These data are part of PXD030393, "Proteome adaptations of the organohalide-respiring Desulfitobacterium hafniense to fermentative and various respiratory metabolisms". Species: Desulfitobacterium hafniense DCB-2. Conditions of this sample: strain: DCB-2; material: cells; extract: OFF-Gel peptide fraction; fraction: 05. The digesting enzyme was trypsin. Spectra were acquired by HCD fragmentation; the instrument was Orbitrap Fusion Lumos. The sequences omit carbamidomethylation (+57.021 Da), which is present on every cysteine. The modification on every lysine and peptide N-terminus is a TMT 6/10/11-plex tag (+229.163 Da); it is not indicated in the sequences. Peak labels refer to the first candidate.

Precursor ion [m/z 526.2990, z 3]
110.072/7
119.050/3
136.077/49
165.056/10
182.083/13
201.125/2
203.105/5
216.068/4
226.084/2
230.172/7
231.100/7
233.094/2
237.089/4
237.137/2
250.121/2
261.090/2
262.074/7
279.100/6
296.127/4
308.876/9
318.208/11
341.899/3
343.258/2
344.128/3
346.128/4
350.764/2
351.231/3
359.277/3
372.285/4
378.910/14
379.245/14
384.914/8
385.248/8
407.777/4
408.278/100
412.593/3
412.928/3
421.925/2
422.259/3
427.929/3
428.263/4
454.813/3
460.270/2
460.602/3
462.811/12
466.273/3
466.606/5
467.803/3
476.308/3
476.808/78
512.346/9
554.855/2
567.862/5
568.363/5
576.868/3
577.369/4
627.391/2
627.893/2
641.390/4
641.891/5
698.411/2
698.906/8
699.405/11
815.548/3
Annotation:
| m/z | ion |
|---|---|
| 182.083 | y(1) +Y |
| 296.127 | y(2) +N |
| 343.258 | b(1) +I |
| 350.764 | b(2)²⁺ +K |
| 815.548 | b(3) +D |
| 408.278 | b(3)²⁺ |
| 476.808 | b(4)²⁺ +H |
| 576.868 | b(6)²⁺ +VT |
| 641.390 | b(7)²⁺ +E |
| 698.411 | b(8)²⁺ +N |
| 279.100 | y(2)-NH3 |
| 467.803 | b(4)-H2O²⁺ |
| 567.862 | b(6)-H2O²⁺ |
| 201.125 | int(VT) |
| 203.105 | int(TE-CO) |
| 231.100 | int(TE) |
| 237.137 | int(HV) |
| 110.072 | immonium H |
| 136.077 | immonium Y |
| 230.172 | tag ion |
| 568.363 | b(6)-H2O²⁺ M+1 |
| 577.369 | b(6)²⁺ M+1 |
| 641.891 | b(7)²⁺ M+1 |
Match: IKDHVTENY
Confidence: 99%
Alternative assignments: nothing close
Modifications: only the fixed ones
Chemical formula: C65[13C]8H115N15[15N]2O21
Calculated monoisotopic mass: 1575.8663 Da
Error: +5.6 ppm
Share of listed intensity explained: 61%
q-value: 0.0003
Source protein: Hydrogen:quinone oxidoreductase (Dhaf_2742, B8FWF6)
Position in protein: 439-447
Precursor neutral mass: 1575.875 Da
Peptide ends: one end was not made by the enzyme